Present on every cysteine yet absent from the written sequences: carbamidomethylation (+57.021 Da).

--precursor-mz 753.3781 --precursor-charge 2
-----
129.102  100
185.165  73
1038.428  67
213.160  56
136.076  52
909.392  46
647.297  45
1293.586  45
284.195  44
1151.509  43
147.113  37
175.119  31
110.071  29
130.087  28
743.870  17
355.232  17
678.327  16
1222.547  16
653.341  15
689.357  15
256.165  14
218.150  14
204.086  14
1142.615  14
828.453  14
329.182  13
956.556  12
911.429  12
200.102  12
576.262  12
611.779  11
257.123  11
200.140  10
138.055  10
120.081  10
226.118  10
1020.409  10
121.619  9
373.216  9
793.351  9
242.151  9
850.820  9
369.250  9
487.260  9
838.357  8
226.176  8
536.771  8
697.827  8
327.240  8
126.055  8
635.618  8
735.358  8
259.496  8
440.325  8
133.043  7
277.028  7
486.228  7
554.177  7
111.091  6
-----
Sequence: LVAALEACGCDKAK
How sure: 99%
Next best: none
PTMs: only the fixed ones
Matched intensity: 63%
Bond coverage: 9 of 13
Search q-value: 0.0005
Peak annotations: 129.102 -> y(1)-H2O; 130.087 -> y(1)-NH3; 133.043 -> immonium C(cam); 147.113 -> y(1); 185.165 -> a(2); 200.140 -> y(2)-H2O; 213.160 -> b(2); 218.150 -> y(2); 242.151 -> int(VAA); 256.165 -> int(AAL); 284.195 -> b(3); 327.240 -> a(4); 355.232 -> b(4); 576.262 -> y(10)++; 611.779 -> y(11)++; 647.297 -> y(12)++; 678.327 -> y(6); 838.357 -> y(7); 909.392 -> y(8); 1020.409 -> y(9)-H2O; 1038.428 -> y(9); 1151.509 -> y(10); 1222.547 -> y(11); 1293.586 -> y(12)

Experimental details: Enzyme: trypsin.